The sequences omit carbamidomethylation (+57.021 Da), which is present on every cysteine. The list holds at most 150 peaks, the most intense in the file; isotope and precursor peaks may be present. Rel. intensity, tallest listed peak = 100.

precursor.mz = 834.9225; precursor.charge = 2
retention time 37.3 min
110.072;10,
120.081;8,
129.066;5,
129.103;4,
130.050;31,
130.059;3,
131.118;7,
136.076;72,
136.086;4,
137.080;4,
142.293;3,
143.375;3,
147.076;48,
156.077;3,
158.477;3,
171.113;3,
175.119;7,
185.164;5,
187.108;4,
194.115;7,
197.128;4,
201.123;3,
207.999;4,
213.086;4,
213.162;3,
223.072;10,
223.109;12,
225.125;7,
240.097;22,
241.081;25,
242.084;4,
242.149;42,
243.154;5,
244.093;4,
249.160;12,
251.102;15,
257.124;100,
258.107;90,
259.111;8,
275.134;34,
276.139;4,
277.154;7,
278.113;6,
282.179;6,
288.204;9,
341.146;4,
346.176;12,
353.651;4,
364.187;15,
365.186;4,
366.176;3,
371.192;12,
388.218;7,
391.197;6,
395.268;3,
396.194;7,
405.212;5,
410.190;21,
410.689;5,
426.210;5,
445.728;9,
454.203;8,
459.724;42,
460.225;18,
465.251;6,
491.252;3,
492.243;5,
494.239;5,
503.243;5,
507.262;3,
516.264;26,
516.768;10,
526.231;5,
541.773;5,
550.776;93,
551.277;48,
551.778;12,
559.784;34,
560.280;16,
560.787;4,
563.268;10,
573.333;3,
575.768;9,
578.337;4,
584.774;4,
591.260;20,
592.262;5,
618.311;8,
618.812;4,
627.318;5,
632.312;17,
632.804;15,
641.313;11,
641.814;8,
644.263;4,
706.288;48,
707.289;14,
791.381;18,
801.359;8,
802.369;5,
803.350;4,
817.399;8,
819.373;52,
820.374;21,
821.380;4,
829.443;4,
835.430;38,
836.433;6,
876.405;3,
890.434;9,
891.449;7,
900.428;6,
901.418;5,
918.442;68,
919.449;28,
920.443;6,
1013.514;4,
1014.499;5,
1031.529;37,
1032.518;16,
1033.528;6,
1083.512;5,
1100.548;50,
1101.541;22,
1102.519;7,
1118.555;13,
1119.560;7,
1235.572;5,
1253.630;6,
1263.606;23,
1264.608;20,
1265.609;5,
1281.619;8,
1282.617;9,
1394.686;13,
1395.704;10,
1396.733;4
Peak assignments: imm(H) at 110.072; y1-H2O at 129.066; y1-NH3 at 130.050; imm(Y) at 136.076; imm(Y) iso1 at 137.080; y1 at 147.076; LS internal at 201.123; SY-CO internal at 223.109; LQ internal at 242.149; LQ internal iso1 at 243.154; YL-CO internal at 249.160; SY internal at 251.102; y2-H2O at 257.124; y2-NH3 at 258.107; y2-NH3 iso1 at 259.111; y2 at 275.134; y2 iso1 at 276.139; YL internal at 277.154; LSY-H2O internal at 346.176; LSY internal at 364.187; LSY internal iso1 at 365.186; HDI internal at 366.176; y3-NH3 at 371.192; y3 at 388.218; YLQ internal at 405.212; b7++ at 410.190; b7++ iso1 at 410.689; a4 at 426.210; b4 at 454.203; b8++ at 459.724; b8++ iso1 at 460.225; SYLQ internal at 492.243; b9-H2O++ at 507.262; b9++ at 516.264; b9++ iso1 at 516.768; b10-H2O++ at 550.776; b10-H2O++ iso1 at 551.277; b10-H2O++ iso2 at 551.778; b10++ at 559.784; a5 at 563.268; b5 at 591.260; b5 iso1 at 592.262; b11-H2O++ at 632.312; b11-NH3++ at 632.804; b11++ at 641.313; b11++ iso1 at 641.814; b6 at 706.288; b6 iso1 at 707.289; a7 at 791.381; b7-H2O at 801.359; b7-H2O iso1 at 802.369; b7 at 819.373; b7 iso1 at 820.374; b7 iso2 at 821.380; b8-H2O at 900.428; b8-NH3 at 901.418; b8 at 918.442; b8 iso1 at 919.449; b9-H2O at 1013.514; b9-NH3 at 1014.499; b9 at 1031.529; b10-H2O at 1100.548; b10 at 1118.555; b10 iso1 at 1119.560; a11 at 1253.630; b11-H2O at 1263.606; b11-H2O iso1 at 1264.608; b11-H2O iso2 at 1265.609; b11 at 1281.619; b11 iso1 at 1282.617
Putative IDs:
1. TTNHHDIVLSYLQQ (prob. 99%)
PTMs: none
Elemental formula: C73H113N21O24
Calculated mass: 1667.8267 Da
Mass error: +2.2 ppm
Explained intensity: 75%
Backbone bonds with an ion: 10 of 13
Observed mass: 1667.830 Da
Residues the ladder does not order: T1-H4

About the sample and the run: Enzymatic digestion was performed using trypsin. Recorded with HCD fragmentation (instrument: Q Exactive).